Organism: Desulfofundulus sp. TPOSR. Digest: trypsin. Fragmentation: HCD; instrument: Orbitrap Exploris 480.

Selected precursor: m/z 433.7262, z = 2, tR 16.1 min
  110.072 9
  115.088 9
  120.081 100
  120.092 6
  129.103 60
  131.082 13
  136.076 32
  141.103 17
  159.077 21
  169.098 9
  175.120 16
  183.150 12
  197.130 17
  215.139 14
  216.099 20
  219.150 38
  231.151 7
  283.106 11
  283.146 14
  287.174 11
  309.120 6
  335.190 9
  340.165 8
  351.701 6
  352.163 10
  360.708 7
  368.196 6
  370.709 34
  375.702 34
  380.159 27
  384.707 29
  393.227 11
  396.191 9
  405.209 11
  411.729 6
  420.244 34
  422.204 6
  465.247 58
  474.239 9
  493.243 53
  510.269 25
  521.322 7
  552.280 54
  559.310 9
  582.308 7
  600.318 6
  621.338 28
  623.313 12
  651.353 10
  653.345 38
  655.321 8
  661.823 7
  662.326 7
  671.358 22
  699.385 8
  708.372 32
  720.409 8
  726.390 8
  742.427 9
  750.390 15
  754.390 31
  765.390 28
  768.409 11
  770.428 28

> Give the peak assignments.
- y1 +R, 175.12
- y3 +TE, 405.21
- y4 +F, 552.28
- y5 +V, 651.35
- y6 +G, 708.37
- y7 +G, 765.39
- b2 +TG, 159.08
- b3 +G, 216.10
- a2, 131.08
- F immonium, 120.08

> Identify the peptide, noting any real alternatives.
TGGVFTER
Assignment confidence: secure, 99%

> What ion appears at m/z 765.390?
Identity of m/z 765.390: y7 - the last 7 residues (GGVFTER), charge 1+.

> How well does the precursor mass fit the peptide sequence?
The expected m/z is 433.7220, making the error +9.8 ppm.

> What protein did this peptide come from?
DNA helicase/exodeoxyribonuclease V, subunit B (SAMN02745219_01957, A0A1M6HA41, Desulfofundulus thermosubterraneus), residues 612 to 619.

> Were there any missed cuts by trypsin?
None present.